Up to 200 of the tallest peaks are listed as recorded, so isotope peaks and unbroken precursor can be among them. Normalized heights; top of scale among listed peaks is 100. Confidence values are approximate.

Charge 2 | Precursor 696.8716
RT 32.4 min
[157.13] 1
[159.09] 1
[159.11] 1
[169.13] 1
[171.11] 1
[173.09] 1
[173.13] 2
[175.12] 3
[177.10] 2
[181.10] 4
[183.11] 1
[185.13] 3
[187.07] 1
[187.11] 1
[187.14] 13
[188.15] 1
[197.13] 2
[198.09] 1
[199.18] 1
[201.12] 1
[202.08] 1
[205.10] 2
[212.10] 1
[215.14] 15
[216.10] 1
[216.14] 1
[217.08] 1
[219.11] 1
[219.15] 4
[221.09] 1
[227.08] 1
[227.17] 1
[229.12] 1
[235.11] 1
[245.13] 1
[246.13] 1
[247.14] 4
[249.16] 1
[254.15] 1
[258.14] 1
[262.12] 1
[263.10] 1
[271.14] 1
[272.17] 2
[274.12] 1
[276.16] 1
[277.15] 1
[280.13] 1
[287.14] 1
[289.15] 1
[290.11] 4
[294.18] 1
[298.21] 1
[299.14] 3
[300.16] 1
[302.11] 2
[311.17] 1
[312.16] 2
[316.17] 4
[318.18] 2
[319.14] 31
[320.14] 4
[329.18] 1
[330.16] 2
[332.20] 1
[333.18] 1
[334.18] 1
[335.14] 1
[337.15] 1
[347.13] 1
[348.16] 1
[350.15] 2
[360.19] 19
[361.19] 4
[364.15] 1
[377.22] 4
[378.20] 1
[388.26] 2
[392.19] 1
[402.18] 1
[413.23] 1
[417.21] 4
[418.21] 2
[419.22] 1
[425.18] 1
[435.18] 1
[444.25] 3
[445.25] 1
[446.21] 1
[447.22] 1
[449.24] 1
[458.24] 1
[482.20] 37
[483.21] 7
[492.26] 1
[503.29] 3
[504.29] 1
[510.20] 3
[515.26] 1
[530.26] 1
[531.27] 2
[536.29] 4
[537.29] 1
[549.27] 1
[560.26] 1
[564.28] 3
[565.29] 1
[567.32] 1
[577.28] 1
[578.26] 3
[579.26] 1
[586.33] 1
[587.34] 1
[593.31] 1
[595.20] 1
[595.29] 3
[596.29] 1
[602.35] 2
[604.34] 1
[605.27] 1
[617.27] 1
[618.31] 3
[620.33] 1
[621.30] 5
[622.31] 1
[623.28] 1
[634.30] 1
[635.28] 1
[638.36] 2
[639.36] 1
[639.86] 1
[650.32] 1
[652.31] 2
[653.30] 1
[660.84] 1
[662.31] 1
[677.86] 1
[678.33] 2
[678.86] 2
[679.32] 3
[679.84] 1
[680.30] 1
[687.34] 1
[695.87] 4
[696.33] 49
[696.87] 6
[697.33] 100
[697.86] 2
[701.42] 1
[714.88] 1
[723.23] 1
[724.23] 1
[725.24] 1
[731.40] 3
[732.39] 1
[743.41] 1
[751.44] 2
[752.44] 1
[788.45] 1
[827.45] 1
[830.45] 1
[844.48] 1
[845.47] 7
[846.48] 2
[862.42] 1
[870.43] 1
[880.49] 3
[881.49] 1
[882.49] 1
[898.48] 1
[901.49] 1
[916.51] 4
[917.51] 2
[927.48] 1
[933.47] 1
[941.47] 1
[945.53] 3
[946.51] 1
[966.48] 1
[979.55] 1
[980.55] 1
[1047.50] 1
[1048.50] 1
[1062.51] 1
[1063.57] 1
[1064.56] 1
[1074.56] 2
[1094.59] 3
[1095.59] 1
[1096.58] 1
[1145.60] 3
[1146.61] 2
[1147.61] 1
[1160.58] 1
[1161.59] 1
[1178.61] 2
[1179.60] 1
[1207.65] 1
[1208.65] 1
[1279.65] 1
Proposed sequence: LTDFAGSVVN[Deamidated]GALK, probability 0.98
PTMs: deamidation on N10 | Chemical formula: C62H101N15O21 | Bond coverage: 11 of 13 | Stretches of unproven order: A12-K14
Explained peaks: 215.14 b2, 187.14 a2, 845.47 y9, 696.87 p^2+, 916.51 y10, 503.29 y5, 388.26 y4, 197.13 b2-H2O, 846.48 y9 iso1, 312.16 b3-H2O, 602.35 y6, 1178.61 y12, 330.16 b3, 216.14 b2 iso1, 788.45 y8, 1063.57 y11, 701.42 y7, 1161.59 y12-NH3, 188.15 a2 iso1, 1064.56 y11 iso1, 1279.65 y13, 827.45 y9-H2O, 1160.58 y12-H2O, 530.26 b5-H2O, 1062.51 b11

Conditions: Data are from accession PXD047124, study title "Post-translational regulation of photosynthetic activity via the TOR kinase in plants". The sample originates from Nicotiana benthamiana. Sample details: material: leaf; treatment: AZD-8055 (TOR inhibitor); dose: 10 µM. Cleaved with trypsin. Data were collected with HCD fragmentation on Q Exactive.